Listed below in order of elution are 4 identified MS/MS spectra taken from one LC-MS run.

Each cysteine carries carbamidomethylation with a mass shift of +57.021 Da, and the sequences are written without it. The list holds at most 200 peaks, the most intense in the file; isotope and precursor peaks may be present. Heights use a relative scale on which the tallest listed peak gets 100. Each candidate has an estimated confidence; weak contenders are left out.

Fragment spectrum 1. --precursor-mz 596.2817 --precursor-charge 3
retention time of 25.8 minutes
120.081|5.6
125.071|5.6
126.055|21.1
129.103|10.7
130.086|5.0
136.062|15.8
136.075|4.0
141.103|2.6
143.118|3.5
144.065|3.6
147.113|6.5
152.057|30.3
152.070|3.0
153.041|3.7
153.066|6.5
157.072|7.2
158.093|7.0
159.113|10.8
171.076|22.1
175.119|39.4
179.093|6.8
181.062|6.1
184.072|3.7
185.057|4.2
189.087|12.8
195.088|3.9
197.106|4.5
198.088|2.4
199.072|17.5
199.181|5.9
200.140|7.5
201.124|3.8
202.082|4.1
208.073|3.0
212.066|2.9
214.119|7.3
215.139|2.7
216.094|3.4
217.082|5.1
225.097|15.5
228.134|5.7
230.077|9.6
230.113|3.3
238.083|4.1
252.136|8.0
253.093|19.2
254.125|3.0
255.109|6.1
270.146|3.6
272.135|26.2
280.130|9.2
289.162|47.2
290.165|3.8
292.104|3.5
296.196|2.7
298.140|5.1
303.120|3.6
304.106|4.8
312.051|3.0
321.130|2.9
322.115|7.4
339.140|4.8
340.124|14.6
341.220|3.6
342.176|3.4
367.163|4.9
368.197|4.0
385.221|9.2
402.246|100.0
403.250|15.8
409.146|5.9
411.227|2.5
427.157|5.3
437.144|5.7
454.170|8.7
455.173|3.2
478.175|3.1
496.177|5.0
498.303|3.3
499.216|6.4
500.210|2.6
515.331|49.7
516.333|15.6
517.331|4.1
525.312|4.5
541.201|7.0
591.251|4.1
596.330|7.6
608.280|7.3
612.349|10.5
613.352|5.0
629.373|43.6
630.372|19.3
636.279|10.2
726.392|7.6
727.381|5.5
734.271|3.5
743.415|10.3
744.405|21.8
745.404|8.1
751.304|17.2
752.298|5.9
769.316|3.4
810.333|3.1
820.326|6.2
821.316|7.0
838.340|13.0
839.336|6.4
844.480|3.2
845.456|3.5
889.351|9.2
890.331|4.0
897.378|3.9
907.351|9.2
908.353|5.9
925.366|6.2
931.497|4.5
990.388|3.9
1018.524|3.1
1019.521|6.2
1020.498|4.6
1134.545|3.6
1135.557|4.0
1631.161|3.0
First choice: ESVNSHDSSTNNLINR
Conf.: high, 99%
Modifications: none
Chemical formula: C70H115N25O30
Monoisotopic mass: 1785.8242 Da
Precursor mass error: -0.5 ppm
Bonds covered: 9 of 15
Protein match: Glucose-6-phosphate isomerase (pgi, B4EYR8)
Organism: Proteus mirabilis
Fragment assignments:
mz,ion
158.09,y1-NH3+
175.12,y1+
184.07,NS-H2O internal
189.09,a2+
199.07,b2-H2O+
200.14,NL-CO internal
202.08,NS internal
214.12,VN internal
217.08,b2+
225.10,SH internal
228.13,NL internal
253.09,HD internal
272.14,y2-NH3+
289.16,y2+
290.17,y2+ 13C
298.14,b3-H2O+
321.13,NSH-H2O internal
322.12,SHD-H2O internal
339.14,NSH internal
340.12,SHD internal
341.22,NLI internal
342.18,NNL internal
385.22,y3-NH3+
402.25,y3+
403.25,y3+ 13C
427.16,SHDS internal
454.17,NSHD internal
455.17,NSHD internal 13C
498.30,y4-NH3+
499.22,b5-H2O+
515.33,y4+
516.33,y4+ 13C
517.33,y4+ 13C2
612.35,y5-NH3+
613.35,y5-NH3+ 13C
629.37,y5+
630.37,y5+ 13C
636.28,b6-H2O+
726.39,y6-NH3+
743.42,y6+
751.30,b7-H2O+
769.32,b7+
838.34,b8-H2O+
839.34,b8-H2O+ 13C
925.37,b9-H2O+
931.50,y8+
1018.52,y9+

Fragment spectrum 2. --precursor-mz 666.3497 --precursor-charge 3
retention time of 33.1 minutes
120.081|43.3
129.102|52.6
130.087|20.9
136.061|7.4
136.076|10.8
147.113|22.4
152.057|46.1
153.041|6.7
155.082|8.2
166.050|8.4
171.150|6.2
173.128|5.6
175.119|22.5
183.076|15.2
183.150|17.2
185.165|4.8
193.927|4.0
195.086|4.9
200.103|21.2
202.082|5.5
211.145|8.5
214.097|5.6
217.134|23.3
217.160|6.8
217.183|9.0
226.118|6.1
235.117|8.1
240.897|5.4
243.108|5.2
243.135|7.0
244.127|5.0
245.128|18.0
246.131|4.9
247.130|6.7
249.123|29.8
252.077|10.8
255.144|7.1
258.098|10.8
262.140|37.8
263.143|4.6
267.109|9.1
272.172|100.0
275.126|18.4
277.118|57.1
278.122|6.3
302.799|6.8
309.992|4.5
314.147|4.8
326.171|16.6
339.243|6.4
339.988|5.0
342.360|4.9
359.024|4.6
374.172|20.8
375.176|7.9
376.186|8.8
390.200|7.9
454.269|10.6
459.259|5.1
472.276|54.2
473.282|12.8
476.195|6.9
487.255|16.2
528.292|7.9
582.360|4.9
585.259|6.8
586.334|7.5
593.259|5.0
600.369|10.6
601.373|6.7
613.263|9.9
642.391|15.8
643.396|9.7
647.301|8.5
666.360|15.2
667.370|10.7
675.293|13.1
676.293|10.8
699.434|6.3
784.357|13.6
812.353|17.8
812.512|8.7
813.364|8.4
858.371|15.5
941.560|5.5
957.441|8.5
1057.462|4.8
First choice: AQNSHHHPFEIVKPIDK
Conf.: high, 99%
Modifications: none
Chemical formula: C90H137N27O25
Monoisotopic mass: 1996.0279 Da
Precursor mass error: -0.3 ppm
Bonds covered: 11 of 16
Protein match: Type VI secretion system tube protein Hcp (PMI2812, B4EZ52)
Organism: Proteus mirabilis
Fragment assignments:
mz,ion
120.08,Imm-F
129.10,y1-H2O+
130.09,y1-NH3+
147.11,y1+
183.08,b2-NH3+
200.10,b2+
244.13,y2-H2O+
262.14,y2+
263.14,y2+ 13C
314.15,b3+
326.17,PID internal
374.17,PFE internal
375.18,PFE internal 13C
390.20,FEI internal
454.27,y4-H2O+
472.28,y4+
473.28,y4+ 13C
476.20,NSHH internal
487.26,PFEI internal
582.36,y5-H2O+
593.26,b10++
600.37,y5+
601.37,y5+ 13C
647.30,a6+
675.29,b6+
676.29,b6+ 13C
699.43,y6+
784.36,a7+
812.35,b7+
812.51,y7+
941.56,y8+

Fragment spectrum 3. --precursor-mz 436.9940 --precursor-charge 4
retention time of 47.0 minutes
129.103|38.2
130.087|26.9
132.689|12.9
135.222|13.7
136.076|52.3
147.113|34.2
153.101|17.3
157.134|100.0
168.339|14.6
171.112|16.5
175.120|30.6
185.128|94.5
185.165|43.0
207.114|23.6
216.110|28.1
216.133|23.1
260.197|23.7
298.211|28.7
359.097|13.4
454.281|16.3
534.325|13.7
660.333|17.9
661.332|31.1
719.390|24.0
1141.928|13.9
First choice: IALVPTM[Oxidation]GNLHQGHLK
Conf.: fairly high, 90%
Modifications: oxidation on M7
Chemical formula: C77H129N23O21S
Monoisotopic mass: 1743.9454 Da
Precursor mass error: +0.8 ppm
Bonds covered: 6 of 15
Protein match: Pantothenate synthetase (panC, B4EUD2)
Organism: Proteus mirabilis
Fragment assignments:
mz,ion
129.10,y1-H2O+
130.09,y1-NH3+
147.11,y1+
157.13,a2+
185.13,b2+
260.20,y2+
298.21,b3+
454.28,y4+
719.39,y6+

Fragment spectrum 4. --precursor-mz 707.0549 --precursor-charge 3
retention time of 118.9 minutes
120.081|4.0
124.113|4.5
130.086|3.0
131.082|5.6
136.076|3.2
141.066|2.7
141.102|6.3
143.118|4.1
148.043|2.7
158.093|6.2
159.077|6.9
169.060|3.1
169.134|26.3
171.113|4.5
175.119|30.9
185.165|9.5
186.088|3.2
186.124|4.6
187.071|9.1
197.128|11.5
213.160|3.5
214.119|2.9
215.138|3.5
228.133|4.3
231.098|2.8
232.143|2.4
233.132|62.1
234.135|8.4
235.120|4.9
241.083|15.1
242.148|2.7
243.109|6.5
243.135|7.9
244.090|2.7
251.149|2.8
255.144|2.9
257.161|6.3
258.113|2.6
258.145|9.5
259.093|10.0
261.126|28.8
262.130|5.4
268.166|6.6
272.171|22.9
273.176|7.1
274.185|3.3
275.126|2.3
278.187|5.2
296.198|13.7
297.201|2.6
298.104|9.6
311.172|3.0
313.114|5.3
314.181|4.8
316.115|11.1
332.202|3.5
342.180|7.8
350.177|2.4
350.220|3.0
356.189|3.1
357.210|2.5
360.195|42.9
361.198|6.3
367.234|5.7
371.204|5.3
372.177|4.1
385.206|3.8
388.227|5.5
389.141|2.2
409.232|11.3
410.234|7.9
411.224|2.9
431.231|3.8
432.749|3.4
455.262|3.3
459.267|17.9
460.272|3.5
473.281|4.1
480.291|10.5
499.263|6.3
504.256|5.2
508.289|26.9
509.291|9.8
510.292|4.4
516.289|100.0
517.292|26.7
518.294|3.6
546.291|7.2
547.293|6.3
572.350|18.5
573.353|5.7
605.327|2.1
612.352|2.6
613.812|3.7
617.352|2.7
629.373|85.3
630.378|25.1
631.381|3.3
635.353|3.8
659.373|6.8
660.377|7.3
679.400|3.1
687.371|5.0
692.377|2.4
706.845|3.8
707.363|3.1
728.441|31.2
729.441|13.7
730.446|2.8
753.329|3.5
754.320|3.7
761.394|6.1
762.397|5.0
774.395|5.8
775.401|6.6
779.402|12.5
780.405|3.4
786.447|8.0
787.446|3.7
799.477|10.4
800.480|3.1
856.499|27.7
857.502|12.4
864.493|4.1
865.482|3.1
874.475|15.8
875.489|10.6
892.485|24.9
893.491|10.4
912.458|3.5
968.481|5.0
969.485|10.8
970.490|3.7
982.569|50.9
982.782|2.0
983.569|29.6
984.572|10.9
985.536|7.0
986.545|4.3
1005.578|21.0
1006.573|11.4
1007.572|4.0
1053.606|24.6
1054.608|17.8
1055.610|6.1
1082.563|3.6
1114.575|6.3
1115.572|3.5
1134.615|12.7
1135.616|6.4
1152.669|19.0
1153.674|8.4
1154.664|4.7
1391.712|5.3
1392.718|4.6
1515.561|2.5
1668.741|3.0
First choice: SAVIHPSSIIEEGAVIGANVR
Conf.: high, 99%
Modifications: none
Chemical formula: C92H155N27O30
Monoisotopic mass: 2118.1433 Da
Precursor mass error: -0.2 ppm
Bonds covered: 17 of 20
Protein match: Acyl-[acyl-carrier-protein]--UDP-N-acetylglucosamine O-acyltransferase (lpxA, B4F258)
Organism: Proteus mirabilis
Fragment assignments:
mz,ion
131.08,a2+
141.07,b2-H2O+
143.12,AV-CO internal
158.09,y1-NH3+
159.08,b2+
169.06,EG-H2O internal
171.11,AV internal
175.12,y1+
185.17,VI-CO internal
186.09,AN internal
186.12,NV-CO internal
187.07,EG internal
213.16,VI internal
214.12,NV internal
215.14,IE-CO internal
228.13,GAV internal
231.10,EE-CO internal
235.12,HP internal
241.08,EE-H2O internal
242.15,IGA internal
243.11,GAN internal
243.14,IE internal
251.15,IH internal
257.16,y2-NH3+
258.15,b3+
259.09,EE internal
274.19,y2+
298.10,EEG-H2O internal
316.12,EEG internal
350.22,VIH internal
371.20,y3-NH3+
372.18,IEE internal
385.21,PSSI internal
388.23,y3+
459.27,y4+
460.27,y4+ 13C
480.29,a5+
499.26,y5-NH3+
508.29,b5+
509.29,b5+ 13C
510.29,b5+ 13C2
516.29,y5+
517.29,y5+ 13C
518.29,y5+ 13C2
605.33,y12-H2O++
612.35,y6-NH3+
629.37,y6+
630.38,y6+ 13C
631.38,y6+ 13C2
692.38,b7+
728.44,y7+
729.44,y7+ 13C
730.45,y7+ 13C2
761.39,b8-H2O+
762.40,b8-H2O+ 13C
779.40,b8+
780.41,b8+ 13C
799.48,y8+
800.48,y8+ 13C
856.50,y9+
857.50,y9+ 13C
864.49,a9+
874.48,b9-H2O+
892.49,b9+
893.49,b9+ 13C
985.54,y10+
986.55,y10+ 13C
1005.58,b10+
1006.57,b10+ 13C
1007.57,b10+ 13C2
1114.58,y11+
1115.57,y11+ 13C
1134.62,b11+
1135.62,b11+ 13C
1391.71,b14+
1392.72,b14+ 13C
Further peaks fit a co-eluting peptide: M[Oxidation]IVAPVVDVLQGR, charge 2, m/z 706.90; its peaks: b2+ 261.13, b3+ 360.20, b4+ 431.23, y4+ 473.28, y5+ 572.35, y7+ 786.45, y9+ 982.57, b10+ 1053.61, y11+ 1152.67

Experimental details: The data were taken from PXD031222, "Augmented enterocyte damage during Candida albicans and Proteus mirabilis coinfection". Species listed for the study: Candida albicans and Proteus mirabilis HI4320. The sample: strain: HI4320; medium: KBM cell culture medium; treatment: none (unconditioned medium); time: 5 h. Protease for the digest: trypsin. For these measurements the instrument was Q Exactive HF.